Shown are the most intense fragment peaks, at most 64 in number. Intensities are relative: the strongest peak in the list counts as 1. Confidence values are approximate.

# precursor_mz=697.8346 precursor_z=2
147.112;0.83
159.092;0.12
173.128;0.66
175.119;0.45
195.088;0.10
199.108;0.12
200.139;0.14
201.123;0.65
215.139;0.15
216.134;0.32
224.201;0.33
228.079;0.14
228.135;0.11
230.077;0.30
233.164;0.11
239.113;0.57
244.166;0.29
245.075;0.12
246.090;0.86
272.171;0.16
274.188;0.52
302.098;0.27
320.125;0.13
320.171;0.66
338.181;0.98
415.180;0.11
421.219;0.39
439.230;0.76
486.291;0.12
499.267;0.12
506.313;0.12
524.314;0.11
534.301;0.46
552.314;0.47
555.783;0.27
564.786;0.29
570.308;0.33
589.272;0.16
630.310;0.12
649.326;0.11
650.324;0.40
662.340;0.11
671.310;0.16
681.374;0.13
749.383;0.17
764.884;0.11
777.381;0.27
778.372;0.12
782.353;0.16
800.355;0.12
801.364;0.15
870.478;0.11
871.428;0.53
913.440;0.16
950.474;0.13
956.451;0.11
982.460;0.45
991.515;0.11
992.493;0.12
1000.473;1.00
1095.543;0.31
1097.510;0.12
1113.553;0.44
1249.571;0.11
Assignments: -
Peptide call: unassigned

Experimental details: The sample analysed here came from Rattus norvegicus. The protein sample was treated with trypsin for digestion. Precursors were fragmented using HCD; instrument: Q Exactive.